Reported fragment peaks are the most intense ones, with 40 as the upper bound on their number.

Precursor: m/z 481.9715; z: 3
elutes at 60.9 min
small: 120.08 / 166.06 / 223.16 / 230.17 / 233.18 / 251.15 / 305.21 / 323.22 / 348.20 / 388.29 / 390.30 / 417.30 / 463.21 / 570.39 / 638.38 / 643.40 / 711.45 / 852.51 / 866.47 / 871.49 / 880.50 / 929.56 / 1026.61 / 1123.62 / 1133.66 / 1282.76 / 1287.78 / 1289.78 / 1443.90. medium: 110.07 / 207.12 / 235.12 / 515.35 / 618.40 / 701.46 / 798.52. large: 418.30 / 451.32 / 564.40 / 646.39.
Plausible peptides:
1. [+304.2071]-LPMPHLK[+304.2071] | fair, 80%
2. [+304.2071]-LPMPHIK[+304.2071] | speculative, 15%
I/L variants: identical fragment masses.
Precursor neutral mass: 1442.893 Da
Marked peaks (best match): imm(H) 110.07; PH-CO internal 207.12; HL-CO internal 223.16; PH internal 235.12; HL internal 251.15; intact tag 305.21; PHL internal 348.20; a1 390.30; b1 418.30; y1 451.32; PMPH internal 463.21; b2 515.35; y2 564.40; a3 618.40; b3 646.39; y3 701.46; y4 798.52; a5 852.51; b5 880.50; y5 929.56; y6 1026.61; precursor 1443.90

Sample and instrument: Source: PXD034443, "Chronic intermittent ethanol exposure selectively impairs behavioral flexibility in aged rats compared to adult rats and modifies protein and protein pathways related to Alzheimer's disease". The sample was prepared from Rattus norvegicus. Experimental condition: material: hippocampus; time: young adult (8 weeks old at start); tmt mix: ethanol gavage and water gavage rats; fraction: 22. Cleaved with trypsin. What were the spectra measured on? Q Exactive HF.